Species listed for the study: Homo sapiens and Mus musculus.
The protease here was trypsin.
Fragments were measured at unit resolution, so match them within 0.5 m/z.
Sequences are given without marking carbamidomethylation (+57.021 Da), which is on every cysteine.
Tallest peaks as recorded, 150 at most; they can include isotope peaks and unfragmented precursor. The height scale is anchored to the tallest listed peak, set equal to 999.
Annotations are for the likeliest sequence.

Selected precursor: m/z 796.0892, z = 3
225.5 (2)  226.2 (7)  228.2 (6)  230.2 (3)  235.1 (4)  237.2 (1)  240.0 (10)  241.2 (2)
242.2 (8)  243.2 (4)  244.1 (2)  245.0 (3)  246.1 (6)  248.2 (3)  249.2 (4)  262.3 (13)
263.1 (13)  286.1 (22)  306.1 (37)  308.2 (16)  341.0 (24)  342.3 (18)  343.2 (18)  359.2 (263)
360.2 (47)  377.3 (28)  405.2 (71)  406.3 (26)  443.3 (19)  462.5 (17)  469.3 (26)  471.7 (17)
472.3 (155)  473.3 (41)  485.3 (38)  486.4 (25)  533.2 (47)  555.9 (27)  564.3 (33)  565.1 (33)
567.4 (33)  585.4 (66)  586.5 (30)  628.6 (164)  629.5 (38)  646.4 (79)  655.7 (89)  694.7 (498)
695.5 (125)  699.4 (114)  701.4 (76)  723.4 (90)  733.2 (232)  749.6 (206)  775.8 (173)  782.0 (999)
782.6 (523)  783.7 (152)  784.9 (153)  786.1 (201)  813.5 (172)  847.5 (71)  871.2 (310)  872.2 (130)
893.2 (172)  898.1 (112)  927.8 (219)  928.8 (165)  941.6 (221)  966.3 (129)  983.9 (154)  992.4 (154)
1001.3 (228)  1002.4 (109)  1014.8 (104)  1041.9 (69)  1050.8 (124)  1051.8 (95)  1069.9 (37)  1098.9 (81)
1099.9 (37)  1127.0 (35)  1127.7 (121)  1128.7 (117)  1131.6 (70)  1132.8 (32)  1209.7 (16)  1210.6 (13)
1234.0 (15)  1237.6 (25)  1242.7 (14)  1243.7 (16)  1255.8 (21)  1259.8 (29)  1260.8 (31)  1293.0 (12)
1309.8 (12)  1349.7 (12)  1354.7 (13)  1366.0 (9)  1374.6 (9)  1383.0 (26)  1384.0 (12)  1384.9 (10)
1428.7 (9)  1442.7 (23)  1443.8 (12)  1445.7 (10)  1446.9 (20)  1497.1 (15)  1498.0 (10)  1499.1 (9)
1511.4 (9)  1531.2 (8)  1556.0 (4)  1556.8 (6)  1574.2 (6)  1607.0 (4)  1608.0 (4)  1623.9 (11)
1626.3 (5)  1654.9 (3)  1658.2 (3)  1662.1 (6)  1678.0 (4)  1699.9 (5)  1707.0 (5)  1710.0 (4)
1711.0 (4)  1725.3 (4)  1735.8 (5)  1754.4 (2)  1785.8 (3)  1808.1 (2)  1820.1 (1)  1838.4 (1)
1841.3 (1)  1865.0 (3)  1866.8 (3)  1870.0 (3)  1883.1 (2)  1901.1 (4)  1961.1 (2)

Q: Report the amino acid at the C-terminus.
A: Residue: arginine (R).

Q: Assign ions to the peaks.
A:
  359.2 y3
  472.3 y4
  585.4 y5
  699.4 y6
  813.5 y7
  941.6 y8
  1127.7 y9
  564.3 y9++
  1255.8 y10
  628.6 y10++
  749.6 y12++
  871.2 y14++
  927.8 y15++
  694.7 y17+++
  1098.9 y18++
  733.2 y18+++
  306.1 b2
  405.2 b3
  533.2 b4
  646.4 b5
  1131.6 b9
  1259.8 b10
  723.4 b11++
  1014.8 b16++
  567.4 y5-H2O
  377.3 a3
  360.2 y3 isotope
  406.3 b3 isotope
  473.3 y4 isotope
  586.5 y5 isotope
  1132.8 b9 isotope

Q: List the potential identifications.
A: [+43.0058]-FDVQLKDLEKWQNNLLPSR (highly likely, 85%)

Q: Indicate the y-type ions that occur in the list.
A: y3, y4, y5, y6, y7, y8, y9, y10, y12, y14, y15, y17 and y18.

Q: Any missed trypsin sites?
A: 2 found, after K6 and K10.